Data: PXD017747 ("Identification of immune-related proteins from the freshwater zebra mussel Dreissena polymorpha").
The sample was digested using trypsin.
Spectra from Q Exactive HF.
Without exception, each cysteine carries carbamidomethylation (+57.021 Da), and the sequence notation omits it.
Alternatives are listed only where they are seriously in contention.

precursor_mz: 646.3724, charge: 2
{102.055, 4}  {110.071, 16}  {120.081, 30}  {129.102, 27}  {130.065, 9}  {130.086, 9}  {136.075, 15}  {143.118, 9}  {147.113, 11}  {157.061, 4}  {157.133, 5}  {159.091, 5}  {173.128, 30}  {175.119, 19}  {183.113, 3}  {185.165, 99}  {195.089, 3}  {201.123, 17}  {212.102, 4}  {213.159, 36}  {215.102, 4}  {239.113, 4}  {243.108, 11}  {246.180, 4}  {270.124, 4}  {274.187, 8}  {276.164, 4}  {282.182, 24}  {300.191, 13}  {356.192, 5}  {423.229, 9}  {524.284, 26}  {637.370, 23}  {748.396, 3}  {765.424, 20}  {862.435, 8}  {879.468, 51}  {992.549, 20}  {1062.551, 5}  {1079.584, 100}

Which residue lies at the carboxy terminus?
R, that is, arginine.

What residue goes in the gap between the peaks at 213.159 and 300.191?
The residue mass of serine (S) is 87.032, which matches the gap of 87.032.

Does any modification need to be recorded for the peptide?
No, nothing to report.

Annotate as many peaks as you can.
| m/z | ion |
|---|---|
| 175.119 | y1 |
| 276.164 | y2 |
| 423.229 | y3 |
| 524.284 | y4 |
| 637.370 | y5 |
| 765.424 | y6 |
| 879.468 | y7 |
| 992.549 | y8 |
| 1079.584 | y9 |
| 213.159 | b2 |
| 300.191 | b3 |
| 748.396 | y6-NH3 |
| 862.435 | y7-NH3 |
| 1062.551 | y9-NH3 |
| 282.182 | b3-H2O |
| 185.165 | a2 |
| 173.128 | IS-CO internal |
| 183.113 | IS-H2O internal |
| 201.123 | IS internal |
| 243.108 | NQ internal |
| 356.192 | INQ internal |
| 120.081 | imm F |

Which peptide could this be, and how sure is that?
VISINQLTFTR (99%)

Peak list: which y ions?
y1, y2, y3, y4, y5, y6, y7, y8 and y9.

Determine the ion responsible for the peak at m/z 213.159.
It is b2 at m/z 213.159: the first 2 residues (VI), charge 1+.